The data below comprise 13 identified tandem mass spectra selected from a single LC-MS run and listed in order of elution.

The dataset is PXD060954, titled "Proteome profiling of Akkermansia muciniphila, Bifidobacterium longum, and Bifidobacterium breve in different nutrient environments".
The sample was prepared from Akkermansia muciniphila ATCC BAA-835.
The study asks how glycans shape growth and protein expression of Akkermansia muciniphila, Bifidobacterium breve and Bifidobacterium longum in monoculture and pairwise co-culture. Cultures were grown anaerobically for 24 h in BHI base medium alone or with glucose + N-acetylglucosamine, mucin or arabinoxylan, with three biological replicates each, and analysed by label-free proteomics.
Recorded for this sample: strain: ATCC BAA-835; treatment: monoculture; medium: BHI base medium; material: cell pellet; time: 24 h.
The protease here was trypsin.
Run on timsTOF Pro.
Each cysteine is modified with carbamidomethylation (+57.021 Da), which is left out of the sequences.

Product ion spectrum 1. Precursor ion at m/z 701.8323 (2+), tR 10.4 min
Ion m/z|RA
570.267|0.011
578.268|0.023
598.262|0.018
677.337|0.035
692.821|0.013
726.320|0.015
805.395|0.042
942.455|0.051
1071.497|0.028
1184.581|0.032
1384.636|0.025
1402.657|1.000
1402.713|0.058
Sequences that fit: {"SMLEHQVCGSVR": 0.99}
Assigned peaks: parent = 1402.657 | y(8) = 942.455 | y(7) = 805.395 | y(6) = 677.337 | y(10) = 1184.581 | y(9) = 1071.497 | y(5) = 578.268 | b(5) = 598.262 | b(6) = 726.320 | parent-H2O²⁺ = 692.821 | a(5) = 570.267

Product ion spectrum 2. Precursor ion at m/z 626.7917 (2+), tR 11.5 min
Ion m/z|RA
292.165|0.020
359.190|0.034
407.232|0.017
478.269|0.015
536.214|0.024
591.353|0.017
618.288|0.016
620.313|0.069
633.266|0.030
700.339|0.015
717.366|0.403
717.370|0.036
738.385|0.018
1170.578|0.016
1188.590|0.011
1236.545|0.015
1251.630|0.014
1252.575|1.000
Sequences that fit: {"EAADQM[Oxidation]LALM[Oxidation]K": 0.90}
Assigned peaks: y(6) = 738.385 | y(5) = 591.353 | y(3) = 407.232 | parent-NH3²⁺ = 618.288 | y(4) = 478.269

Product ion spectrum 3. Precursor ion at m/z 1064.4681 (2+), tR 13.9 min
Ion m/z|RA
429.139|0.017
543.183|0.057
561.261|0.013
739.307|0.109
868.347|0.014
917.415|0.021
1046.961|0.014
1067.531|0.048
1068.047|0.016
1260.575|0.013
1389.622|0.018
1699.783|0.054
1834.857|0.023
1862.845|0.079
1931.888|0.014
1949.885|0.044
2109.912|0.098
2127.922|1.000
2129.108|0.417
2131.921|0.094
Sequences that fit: {"ESHPHDITITEEPVNYSC": 0.90}
Assigned peaks: parent = 2127.922 | y(6) = 739.307 | b(16) = 1862.845 | y(4) = 543.183 | b(15) = 1699.783 | b(17) = 1949.885 | a(16) = 1834.857 | b(8) = 917.415 | b(12) = 1389.622 | y(3) = 429.139 | y(7) = 868.347 | b(17)-H2O = 1931.888 | PVNYS internal = 561.261 | b(11) = 1260.575

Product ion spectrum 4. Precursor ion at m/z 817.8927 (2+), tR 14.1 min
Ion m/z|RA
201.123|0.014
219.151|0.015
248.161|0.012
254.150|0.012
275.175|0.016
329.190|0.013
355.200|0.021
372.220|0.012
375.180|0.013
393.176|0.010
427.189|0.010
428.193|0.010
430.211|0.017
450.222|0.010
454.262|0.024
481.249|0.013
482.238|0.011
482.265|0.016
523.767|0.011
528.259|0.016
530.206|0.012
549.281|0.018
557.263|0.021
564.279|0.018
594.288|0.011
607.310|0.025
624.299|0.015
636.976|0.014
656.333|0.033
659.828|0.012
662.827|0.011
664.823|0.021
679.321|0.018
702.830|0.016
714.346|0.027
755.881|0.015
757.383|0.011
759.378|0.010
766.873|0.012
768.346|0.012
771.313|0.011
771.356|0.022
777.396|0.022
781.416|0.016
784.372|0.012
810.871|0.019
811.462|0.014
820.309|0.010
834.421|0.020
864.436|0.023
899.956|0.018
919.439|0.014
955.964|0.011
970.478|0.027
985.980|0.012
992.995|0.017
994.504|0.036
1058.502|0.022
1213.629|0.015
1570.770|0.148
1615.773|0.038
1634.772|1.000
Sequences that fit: {"VFACVSHGVLGDM[Oxidation]AR": 0.90}
Assigned peaks: parent = 1634.772 | y(10)-CH4SO = 994.504 | y(10) = 1058.502 | y(7) = 777.396 | y(8) = 834.421 | b(11)²⁺ = 564.279 | a(2) = 219.151 | y(3)-H2O = 375.180 | y(3)-CH4SO = 329.190 | y(14)²⁺ = 768.346 | y(7)-H2O = 759.378

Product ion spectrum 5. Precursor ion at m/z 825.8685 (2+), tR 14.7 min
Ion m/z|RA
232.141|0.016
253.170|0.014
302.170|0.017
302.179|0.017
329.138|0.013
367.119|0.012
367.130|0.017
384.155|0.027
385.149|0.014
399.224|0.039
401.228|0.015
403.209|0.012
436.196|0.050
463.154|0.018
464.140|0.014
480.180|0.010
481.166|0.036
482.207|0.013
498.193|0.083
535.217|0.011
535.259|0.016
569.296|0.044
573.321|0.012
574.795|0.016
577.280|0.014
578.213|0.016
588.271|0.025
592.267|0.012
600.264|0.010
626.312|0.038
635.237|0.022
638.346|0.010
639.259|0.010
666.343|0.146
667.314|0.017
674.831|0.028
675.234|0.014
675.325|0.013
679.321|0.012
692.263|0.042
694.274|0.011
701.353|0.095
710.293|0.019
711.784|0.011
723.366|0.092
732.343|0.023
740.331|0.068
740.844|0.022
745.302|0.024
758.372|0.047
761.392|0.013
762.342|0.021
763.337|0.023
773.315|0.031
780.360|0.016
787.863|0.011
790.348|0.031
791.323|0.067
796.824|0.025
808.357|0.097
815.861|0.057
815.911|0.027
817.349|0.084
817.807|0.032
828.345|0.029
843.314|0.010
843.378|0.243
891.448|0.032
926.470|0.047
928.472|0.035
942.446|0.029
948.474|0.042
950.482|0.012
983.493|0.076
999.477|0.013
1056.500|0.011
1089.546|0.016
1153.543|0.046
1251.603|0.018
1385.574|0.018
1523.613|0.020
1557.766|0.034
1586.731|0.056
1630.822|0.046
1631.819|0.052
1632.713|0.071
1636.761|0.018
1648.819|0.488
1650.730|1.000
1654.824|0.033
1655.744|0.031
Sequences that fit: {"NGPDNPGGVPFYGM[Oxidation]GR": 0.99}
Assigned peaks: parent = 1650.730 | y(7) = 843.378 | b(9) = 808.357 | parent-NH3²⁺ = 817.349 | b(5) = 498.193 | y(14)²⁺ = 740.331 | b(9)-NH3 = 791.323 | y(4) = 436.196 | y(11) = 1153.543 | b(8)-NH3 = 692.263 | b(5)-NH3 = 481.166 | b(9)-H2O = 790.348 | y(8) = 942.446 | b(4) = 384.155 | b(7)-NH3 = 635.237 | y(2) = 232.141 | y(11)-CH4SO = 1089.546 | y(5)-CH4SO = 535.259 | b(6)-NH3 = 578.213 | a(9) = 780.360 | y(11)²⁺ = 577.280 | y(9) = 999.477 | b(4)-NH3 = 367.119 | y(10) = 1056.500 | b(5)-H2O = 480.180

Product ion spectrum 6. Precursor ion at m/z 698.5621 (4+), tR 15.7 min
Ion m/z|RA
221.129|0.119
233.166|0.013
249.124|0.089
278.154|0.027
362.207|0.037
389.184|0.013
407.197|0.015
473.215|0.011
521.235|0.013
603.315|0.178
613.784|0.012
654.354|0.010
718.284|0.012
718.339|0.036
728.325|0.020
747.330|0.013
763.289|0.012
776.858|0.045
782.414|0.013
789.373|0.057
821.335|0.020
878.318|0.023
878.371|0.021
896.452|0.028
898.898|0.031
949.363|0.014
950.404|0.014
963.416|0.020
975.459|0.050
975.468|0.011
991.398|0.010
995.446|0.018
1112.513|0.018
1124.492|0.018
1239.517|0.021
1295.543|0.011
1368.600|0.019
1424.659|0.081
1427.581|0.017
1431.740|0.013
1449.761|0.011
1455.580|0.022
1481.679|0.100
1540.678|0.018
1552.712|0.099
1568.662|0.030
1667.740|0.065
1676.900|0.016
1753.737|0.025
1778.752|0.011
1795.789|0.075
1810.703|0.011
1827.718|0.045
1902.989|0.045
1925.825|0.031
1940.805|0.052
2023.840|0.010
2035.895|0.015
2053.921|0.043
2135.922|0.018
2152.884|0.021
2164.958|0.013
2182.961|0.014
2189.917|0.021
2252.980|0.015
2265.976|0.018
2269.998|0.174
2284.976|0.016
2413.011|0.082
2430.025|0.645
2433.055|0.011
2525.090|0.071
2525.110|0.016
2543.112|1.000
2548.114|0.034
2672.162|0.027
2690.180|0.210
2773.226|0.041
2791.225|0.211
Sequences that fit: {"TFICSEKEEDAGPTNHWADPVEMK": 0.99}
Assigned peaks: y(22) = 2543.112 | y(21) = 2430.025 | parent = 2791.225 | y(23) = 2690.180 | y(5) = 603.315 | y(20) = 2269.998 | a(2) = 221.129 | y(13) = 1481.679 | y(14) = 1552.712 | b(2) = 249.124 | y(21)-NH3 = 2413.011 | y(12) = 1424.659 | y(15) = 1667.740 | y(7) = 789.373 | y(8) = 975.459 | y(14)²⁺ = 776.858 | y(18) = 2053.921 | b(3) = 362.207 | y(6) = 718.339 | y(16)²⁺ = 898.898 | y(17) = 1925.825 | y(23)-H2O = 2672.162 | y(2) = 278.154 | b(10) = 1239.517 | y(19)³⁺ = 728.325 | y(17)²⁺ = 963.416 | b(9) = 1124.492 | y(9) = 1112.513 | b(8) = 995.446 | y(22)-H2O = 2525.110 | y(3) = 407.197 | y(20)-NH3 = 2252.980 | y(18)-H2O = 2035.895 | y(19) = 2182.961 | y(19)-H2O = 2164.958 | y(3)-H2O = 389.184 | y(10)²⁺ = 613.784

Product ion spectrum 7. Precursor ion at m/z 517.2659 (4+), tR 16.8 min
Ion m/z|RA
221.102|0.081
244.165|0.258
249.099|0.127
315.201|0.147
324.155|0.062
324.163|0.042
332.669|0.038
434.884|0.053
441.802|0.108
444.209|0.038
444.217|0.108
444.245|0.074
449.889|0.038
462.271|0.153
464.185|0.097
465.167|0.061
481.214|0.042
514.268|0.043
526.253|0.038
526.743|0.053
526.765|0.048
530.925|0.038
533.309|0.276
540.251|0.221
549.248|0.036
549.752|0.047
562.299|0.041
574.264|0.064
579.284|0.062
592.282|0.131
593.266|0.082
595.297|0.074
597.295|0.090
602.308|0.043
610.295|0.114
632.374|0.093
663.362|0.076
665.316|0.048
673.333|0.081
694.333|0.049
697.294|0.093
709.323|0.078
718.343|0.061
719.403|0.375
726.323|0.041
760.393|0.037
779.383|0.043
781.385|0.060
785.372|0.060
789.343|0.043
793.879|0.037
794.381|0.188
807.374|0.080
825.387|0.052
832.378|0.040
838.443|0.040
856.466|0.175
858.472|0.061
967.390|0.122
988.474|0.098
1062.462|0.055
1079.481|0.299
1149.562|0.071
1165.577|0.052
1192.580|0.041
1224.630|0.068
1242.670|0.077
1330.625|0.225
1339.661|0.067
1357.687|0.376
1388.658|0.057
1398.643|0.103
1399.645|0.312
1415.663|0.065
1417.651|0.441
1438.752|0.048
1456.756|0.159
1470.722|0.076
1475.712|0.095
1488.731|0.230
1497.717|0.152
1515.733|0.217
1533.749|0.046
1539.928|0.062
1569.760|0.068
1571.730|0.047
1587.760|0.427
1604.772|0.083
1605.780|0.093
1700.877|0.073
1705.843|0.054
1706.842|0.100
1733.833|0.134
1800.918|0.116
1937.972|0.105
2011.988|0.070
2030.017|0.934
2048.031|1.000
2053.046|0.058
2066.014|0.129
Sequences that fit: {"QHTDKVDCLLHSVAFAPK": 0.99}
Assigned peaks: b(12)-NH3 = 1417.651 | b(14)-NH3 = 1587.760 | y(12) = 1357.687 | y(7) = 719.403 | b(9)-H2O = 1079.481 | y(5) = 533.309 | y(2) = 244.165 | b(11)-NH3 = 1330.625 | b(9)-H2O²⁺ = 540.251 | b(13)-H2O = 1515.733 | b(14)-NH3²⁺ = 794.381 | y(8) = 856.466 | y(13) = 1456.756 | y(4) = 462.271 | y(3) = 315.201 | b(15)-H2O = 1733.833 | b(5)-H2O = 592.282 | b(2)-NH3 = 249.099 | b(8)-NH3 = 967.390 | y(16) = 1800.918 | b(5) = 610.295 | y(17) = 1937.972 | b(4)-H2O = 464.185 | y(6) = 632.374 | b(14) 13C = 1605.780 | b(10)-NH3²⁺ = 597.295 | b(14) = 1604.772 | b(5)-NH3 = 593.266 | b(7)-NH3 = 807.374 | b(12)-NH3²⁺ = 709.323 | y(11) = 1242.670 | TDKV internal = 444.245 | y(12)-H2O = 1339.661 | b(4)-NH3 = 465.167 | y(13)-H2O = 1438.752 | b(11)-H2O²⁺ = 665.316 | b(9)²⁺ 13C = 549.752 | b(13) = 1533.749 | HSV internal = 324.163 | b(10)-H2O = 1192.580 | y(8)-H2O = 838.443 | b(11)³⁺ = 449.889 | b(14)-H2O²⁺ = 793.879 | b(9)²⁺ = 549.248

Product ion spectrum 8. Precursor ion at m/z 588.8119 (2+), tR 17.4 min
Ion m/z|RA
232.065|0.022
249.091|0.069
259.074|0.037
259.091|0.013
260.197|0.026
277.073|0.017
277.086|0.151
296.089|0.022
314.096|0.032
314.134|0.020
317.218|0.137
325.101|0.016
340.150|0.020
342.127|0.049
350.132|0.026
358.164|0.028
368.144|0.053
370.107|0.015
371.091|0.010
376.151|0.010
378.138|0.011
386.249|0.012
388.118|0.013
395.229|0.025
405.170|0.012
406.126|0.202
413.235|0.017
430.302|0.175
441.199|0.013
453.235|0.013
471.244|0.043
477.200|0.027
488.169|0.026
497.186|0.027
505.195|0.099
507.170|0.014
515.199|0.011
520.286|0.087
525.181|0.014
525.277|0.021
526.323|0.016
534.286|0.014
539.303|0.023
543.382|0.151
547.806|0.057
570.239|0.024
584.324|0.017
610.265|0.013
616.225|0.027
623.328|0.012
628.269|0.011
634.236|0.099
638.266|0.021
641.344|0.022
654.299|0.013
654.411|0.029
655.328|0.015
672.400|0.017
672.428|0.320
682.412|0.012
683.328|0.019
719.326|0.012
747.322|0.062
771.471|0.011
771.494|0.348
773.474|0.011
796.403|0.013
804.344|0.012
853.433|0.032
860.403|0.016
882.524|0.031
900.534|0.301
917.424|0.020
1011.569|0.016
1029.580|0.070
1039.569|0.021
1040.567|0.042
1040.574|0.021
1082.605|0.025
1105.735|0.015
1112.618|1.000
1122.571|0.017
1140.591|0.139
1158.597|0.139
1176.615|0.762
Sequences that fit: {"M[Oxidation]EEVEIIGIK": 0.99}
Assigned peaks: parent = 1176.615 | y(7) = 771.494 | y(6) = 672.428 | y(8) = 900.534 | b(3) = 406.126 | y(4) = 430.302 | y(5) = 543.382 | b(2) = 277.086 | y(3) = 317.218 | b(4) = 505.195 | b(5) = 634.236 | y(9) = 1029.580 | a(2) = 249.091 | b(6) = 747.322 | b(3)-CH4SO = 342.127 | EVEI internal = 471.244 | b(2)-H2O = 259.074 | y(8)-H2O = 882.524 | y(6)-H2O = 654.411 | a(4) = 477.200 | b(5)-H2O = 616.225 | y(2) = 260.197 | b(5)-CH4SO = 570.239 | b(8) = 917.424 | EIIG internal = 413.235 | y(9)-H2O = 1011.569 | b(7) = 860.403 | EE internal = 259.091 | b(3)-H2O = 388.118 | b(7)-CH4SO = 796.403 | b(4)-CH4SO = 441.199 | y(7)²⁺ = 386.249 | a(6) = 719.326

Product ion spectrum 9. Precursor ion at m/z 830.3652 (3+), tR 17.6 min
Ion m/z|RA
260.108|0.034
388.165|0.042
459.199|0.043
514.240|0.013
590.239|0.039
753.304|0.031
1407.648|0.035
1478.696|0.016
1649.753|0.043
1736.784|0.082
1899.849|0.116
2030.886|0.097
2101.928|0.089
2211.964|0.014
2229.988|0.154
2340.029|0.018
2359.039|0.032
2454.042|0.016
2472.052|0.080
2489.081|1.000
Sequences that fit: {"MQQAMYSGNAPADMDKFVEEAR": 0.90}
Assigned peaks: parent = 2489.081 | y(20) = 2229.988 | y(17) = 1899.849 | y(18) = 2030.886 | y(19) = 2101.928 | y(16) = 1736.784 | y(15) = 1649.753 | b(4) = 459.199 | b(3) = 388.165 | b(5) = 590.239 | y(12) = 1407.648 | b(2) = 260.108 | b(6) = 753.304 | y(21)-H2O = 2340.029 | y(13) = 1478.696 | y(20)-H2O = 2211.964

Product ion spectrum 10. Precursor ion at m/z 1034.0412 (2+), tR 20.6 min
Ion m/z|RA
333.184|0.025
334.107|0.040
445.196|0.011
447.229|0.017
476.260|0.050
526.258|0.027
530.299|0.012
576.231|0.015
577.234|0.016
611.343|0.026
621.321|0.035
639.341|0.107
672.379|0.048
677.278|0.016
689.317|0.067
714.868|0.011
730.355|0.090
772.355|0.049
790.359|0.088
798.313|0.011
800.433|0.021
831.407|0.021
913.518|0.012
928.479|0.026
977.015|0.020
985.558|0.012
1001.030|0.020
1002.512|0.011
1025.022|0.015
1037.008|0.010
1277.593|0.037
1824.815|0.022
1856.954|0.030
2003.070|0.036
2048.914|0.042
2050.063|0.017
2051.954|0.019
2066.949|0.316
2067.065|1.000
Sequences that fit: {"NPGTVGLPM[Oxidation]EAALQPVPGFR": 0.90}
Assigned peaks: parent = 2067.065 | b(7) = 639.341 | y(4) = 476.260 | y(6) = 672.379 | b(7)-H2O = 621.321 | b(6) = 526.258 | a(7) = 611.343 | y(18)²⁺ = 928.479 | y(7) = 800.433 | y(19)²⁺ = 977.015 | parent-H2O²⁺ = 1025.022 | y(8) = 913.518 | y(13)²⁺ = 714.868
Probably mixed in: IEMDSLTPDYATPWNTGR, charge 2, m/z 1033.97; its peaks: y(3) = 333.184 | y(4) = 447.229 | b(5) = 576.231 | b(6) = 689.317 | y(6) = 730.355 | b(7) = 790.359 | y(7) = 831.407 | y(16) = 1824.815

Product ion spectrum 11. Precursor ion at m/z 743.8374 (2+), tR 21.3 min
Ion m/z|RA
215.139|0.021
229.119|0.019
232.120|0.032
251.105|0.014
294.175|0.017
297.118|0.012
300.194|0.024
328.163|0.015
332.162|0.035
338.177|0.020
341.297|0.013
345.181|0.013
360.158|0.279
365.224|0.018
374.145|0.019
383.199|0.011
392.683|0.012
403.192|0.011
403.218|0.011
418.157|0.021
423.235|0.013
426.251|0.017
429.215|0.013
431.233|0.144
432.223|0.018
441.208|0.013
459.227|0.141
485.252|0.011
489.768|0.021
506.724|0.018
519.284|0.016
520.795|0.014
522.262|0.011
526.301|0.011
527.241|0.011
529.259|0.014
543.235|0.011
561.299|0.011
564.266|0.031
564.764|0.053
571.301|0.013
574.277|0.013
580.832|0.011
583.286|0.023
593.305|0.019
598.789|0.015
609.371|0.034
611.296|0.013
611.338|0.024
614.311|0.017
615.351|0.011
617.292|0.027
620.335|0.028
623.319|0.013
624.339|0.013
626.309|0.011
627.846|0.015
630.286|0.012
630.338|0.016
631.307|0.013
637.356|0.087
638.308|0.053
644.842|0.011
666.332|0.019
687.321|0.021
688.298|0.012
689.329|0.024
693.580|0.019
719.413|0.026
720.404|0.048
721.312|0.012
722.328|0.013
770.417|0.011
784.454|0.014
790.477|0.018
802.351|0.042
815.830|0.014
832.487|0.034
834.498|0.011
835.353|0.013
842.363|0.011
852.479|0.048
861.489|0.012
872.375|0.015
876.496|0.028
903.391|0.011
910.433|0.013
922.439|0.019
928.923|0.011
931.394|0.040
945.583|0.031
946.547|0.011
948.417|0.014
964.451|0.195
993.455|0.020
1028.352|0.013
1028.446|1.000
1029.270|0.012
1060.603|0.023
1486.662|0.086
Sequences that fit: {"LDMVPEDAFFM[Oxidation]R": 0.99}
Assigned peaks: y(8) = 1028.446 | b(3) = 360.158 | y(8)-CH4SO = 964.451 | a(4) = 431.233 | b(4) = 459.227 | parent = 1486.662 | y(6) = 802.351 | y(7) = 931.394 | a(3) = 332.162 | y(9)²⁺ = 564.266 | y(5) = 687.321 | b(2) = 229.119 | b(4)-H2O = 441.208
Probably mixed in: EQGIDLIVTPQFK, charge 2, m/z 744.41; its peaks: b(5) = 543.235 | y(5) = 620.335 | y(7) = 832.487 | y(9) = 1060.603

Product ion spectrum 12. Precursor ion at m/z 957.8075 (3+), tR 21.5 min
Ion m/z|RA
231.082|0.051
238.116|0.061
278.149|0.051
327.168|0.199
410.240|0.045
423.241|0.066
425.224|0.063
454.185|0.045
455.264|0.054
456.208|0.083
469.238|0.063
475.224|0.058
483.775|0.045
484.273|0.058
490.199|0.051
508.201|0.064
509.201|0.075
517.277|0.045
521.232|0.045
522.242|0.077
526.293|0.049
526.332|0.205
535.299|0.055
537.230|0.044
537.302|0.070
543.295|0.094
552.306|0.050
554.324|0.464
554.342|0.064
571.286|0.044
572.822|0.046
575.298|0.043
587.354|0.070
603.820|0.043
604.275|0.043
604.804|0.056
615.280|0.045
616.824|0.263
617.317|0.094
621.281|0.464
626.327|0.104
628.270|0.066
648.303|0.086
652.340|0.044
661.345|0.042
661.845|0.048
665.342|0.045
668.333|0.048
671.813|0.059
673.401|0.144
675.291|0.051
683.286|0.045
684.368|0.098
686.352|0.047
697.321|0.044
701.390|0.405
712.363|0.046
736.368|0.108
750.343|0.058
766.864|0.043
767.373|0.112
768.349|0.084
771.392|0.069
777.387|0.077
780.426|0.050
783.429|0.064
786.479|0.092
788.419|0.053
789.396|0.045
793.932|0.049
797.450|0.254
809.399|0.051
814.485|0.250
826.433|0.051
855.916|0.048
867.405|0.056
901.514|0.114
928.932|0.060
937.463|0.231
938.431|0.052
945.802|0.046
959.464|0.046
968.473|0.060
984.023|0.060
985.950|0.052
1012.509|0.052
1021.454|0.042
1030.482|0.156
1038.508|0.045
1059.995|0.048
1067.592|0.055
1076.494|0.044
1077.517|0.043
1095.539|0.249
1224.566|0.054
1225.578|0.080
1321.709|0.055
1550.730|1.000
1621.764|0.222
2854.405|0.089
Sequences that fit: {"LLNNVFLSTTM[Oxidation]APGTAEGTTTITQDMK": 0.99}
Assigned peaks: y(15) = 1550.730 | b(5) = 554.324 | b(6) = 701.390 | b(7)-NH3 = 797.450 | b(7) = 814.485 | y(10) = 1095.539 | y(8) = 937.463 | y(16) = 1621.764 | a(5) = 526.332 | a(6) = 673.401 | b(8) = 901.514 | y(15)-NH3²⁺ = 767.373 | b(6)-NH3 = 684.368 | a(7) = 786.479 | y(12)²⁺ = 648.303 | PGTAE internal = 456.208 | y(11) 13C = 1225.578 | b(5)-NH3 = 537.302 | y(8)²⁺ = 469.238 | NNVF internal = 475.224 | b(4) = 455.264 | y(11) = 1224.566 | y(19)²⁺ = 985.950 | y(2) = 278.149 | y(4) = 521.232 | y(9) = 1038.508 | y(5)-H2O = 604.275 | y(15)-H2O²⁺ = 766.864 | y(10)-H2O = 1077.517

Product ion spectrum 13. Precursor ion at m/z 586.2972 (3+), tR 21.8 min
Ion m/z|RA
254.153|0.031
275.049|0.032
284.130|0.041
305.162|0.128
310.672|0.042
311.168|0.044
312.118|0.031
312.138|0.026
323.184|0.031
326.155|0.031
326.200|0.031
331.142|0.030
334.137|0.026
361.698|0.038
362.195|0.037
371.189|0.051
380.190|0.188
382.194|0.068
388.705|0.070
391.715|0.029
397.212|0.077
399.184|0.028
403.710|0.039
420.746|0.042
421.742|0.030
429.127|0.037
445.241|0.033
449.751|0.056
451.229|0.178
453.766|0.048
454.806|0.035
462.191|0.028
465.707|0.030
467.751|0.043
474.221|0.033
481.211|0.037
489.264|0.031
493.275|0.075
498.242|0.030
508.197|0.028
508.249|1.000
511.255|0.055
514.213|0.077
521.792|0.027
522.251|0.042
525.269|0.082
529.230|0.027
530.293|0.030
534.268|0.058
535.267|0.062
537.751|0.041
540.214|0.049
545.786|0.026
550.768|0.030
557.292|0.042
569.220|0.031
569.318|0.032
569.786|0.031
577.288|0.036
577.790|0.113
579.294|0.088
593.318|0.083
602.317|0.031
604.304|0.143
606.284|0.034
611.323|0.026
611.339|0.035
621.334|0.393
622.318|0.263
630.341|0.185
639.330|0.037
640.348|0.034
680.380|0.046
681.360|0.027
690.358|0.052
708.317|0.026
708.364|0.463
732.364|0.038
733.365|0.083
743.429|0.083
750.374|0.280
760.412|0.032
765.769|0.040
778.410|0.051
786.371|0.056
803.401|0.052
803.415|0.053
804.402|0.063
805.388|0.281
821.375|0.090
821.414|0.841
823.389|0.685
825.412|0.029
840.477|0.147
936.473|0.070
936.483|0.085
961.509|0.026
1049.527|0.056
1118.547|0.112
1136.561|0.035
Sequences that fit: {"ELHLEQALDSIGEFR": 0.99}
Assigned peaks: y(4) = 508.249 | b(7) = 821.414 | y(7) = 823.389 | y(6) = 708.364 | y(5) = 621.334 | y(7)-H2O = 805.388 | b(6) = 750.374 | b(5) = 622.318 | b(3) = 380.190 | y(3) = 451.229 | b(5)-H2O = 604.304 | y(2)-NH3 = 305.162 | b(10)-H2O = 1118.547 | y(8) = 936.483 | b(9)²⁺ = 525.269 | b(4) = 493.275 | b(9) = 1049.527 | y(6)-H2O = 690.358 | b(7)-H2O = 803.401 | LEQ internal = 371.189 | y(5)²⁺ = 311.168 | b(8)²⁺ = 467.751 | b(6)-H2O = 732.364 | b(10) = 1136.561 | GEF internal = 334.137